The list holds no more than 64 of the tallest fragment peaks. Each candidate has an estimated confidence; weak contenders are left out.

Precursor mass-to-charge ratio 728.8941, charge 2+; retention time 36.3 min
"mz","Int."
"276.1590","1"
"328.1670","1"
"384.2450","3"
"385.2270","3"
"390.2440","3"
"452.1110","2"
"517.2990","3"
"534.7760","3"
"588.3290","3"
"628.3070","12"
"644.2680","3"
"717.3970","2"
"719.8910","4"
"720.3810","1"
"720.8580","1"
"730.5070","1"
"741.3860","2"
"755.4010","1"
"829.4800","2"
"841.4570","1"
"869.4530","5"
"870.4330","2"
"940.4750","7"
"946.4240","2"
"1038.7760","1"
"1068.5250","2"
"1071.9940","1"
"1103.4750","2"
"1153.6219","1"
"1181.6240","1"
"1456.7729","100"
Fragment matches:
276.16: y2 +EK
517.30: y4 +QL
588.33: y5 +A
829.48: y7 +LQ
628.31: b5
741.39: b6 +L
869.45: b7 +Q
940.48: b8 +A
1068.53: b9 +Q
534.78: b9^2
1181.62: b10 +L
841.46: a7
719.89: p-H2O^2
720.38: p-NH3^2
1456.77: p
Proposed sequence: NLREDLQAQLEK (confidence 0.99)
PTMs: none
Matched intensity: 83%
Bonds covered: 6 of 11
Protein match: Tektin (CHLREDRAFT_24358, A8J8F6)
Species: Chlamydomonas reinhardtii

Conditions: This one is from Chlamydomonas reinhardtii. Sample details: material: purified mitochondria; extract: immunoprecipitation eluate. Cleaved with trypsin. Instrument: Q Exactive.